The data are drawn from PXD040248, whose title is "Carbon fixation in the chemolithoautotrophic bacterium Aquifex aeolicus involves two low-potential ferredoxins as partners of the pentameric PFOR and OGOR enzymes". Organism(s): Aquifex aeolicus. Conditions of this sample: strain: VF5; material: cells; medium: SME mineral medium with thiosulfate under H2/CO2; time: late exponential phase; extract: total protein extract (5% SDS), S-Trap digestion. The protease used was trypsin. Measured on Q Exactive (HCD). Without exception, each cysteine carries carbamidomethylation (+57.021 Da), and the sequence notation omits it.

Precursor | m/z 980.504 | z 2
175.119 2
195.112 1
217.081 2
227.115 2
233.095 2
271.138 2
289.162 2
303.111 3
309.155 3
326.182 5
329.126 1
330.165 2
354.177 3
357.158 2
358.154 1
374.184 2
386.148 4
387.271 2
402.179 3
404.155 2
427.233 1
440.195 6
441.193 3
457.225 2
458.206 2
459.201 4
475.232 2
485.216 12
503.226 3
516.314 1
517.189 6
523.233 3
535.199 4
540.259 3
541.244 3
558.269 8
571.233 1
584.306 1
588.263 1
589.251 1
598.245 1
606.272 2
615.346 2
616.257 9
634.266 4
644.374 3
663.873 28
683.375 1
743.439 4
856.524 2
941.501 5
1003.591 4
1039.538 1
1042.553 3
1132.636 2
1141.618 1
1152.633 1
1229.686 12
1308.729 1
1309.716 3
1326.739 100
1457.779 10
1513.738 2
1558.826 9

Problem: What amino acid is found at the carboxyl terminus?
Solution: Residue: arginine (R).

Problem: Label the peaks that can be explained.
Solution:
175.119: y1 +R
387.271: y3 +VL
516.314: y4 +E
644.374: y5 +Q
743.439: y6 +V
856.524: y7 +I
1003.591: y8 +F
1132.636: y9 +E
1229.686: y10 +P
615.346: y10++
1326.739: y11 +P
663.873: y11++
1457.779: y12 +M
1558.826: y13 +T
271.138: b4
402.179: b5 +M
503.226: b6 +T
634.266: b7 +M
1308.729: y11-H2O
1309.716: y11-NH3
485.216: b6-H2O
616.257: b7-H2O
374.184: a5
475.232: a6
606.272: a7
195.112: internal PP
233.095: internal MT
303.111: internal GGGM
584.306: internal PPEFI
683.375: internal PPEFIV

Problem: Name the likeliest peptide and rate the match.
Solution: VGGGMTMPPEFIVQEVLR (prob. 99%)

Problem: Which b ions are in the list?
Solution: b4, b5, b6 and b7.